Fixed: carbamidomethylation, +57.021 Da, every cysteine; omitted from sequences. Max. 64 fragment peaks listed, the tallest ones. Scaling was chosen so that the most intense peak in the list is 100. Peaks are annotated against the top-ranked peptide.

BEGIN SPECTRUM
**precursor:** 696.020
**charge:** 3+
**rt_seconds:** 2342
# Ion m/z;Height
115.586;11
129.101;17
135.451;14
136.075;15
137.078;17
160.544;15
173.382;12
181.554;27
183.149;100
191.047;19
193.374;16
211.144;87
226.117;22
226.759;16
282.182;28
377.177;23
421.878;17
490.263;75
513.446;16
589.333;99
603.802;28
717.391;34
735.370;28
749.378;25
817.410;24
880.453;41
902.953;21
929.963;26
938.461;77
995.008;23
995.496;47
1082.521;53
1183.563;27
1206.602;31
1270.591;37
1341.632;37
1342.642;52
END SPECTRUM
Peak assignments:
183.149,a2
589.333,y5
211.144,b2
938.461,y17++
490.263,y4
1082.521,y9
1342.642,y12 isotope
880.453,y7
1341.632,y12
1270.591,y11
717.391,y6
1206.602,b12
603.802,b12++
282.182,b3
735.370,y13++
1183.563,y10
995.008,y18++
377.177,y3
136.075,imm. Y
Match: PLATAYKASTSDYQVISDR
Reliability: 0.99
Modified residues: none; Molecular formula: C91H144N24O32; Calculated mass: 2085.0378 Da; Cleavages seen: 13 of 18; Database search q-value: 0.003; From protein: Nucleoporin NUP35 (NUP35, Q8NFH5); Location: 288-306; Protein's organism: Homo sapiens; Precursor neutral mass: 2085.038 Da; Order not shown by the fragments: T4-Y6, S11-D12, S17-R19

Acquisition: Source species: Homo sapiens. The sample: strain: HAP1; material: cells; genotype: ADO knockout, transfected with JUNB-FLAG plasmid; health: chronic myelogenous leukemia derived cell line; treatment: non-targeting control siRNA; dose: 25 nM siRNA; medium: IMDM; extract: JUNB-FLAG immunoprecipitation (Flag-Trap), Arg-C digest. Fragmentation by HCD; spectra measured on Orbitrap Eclipse.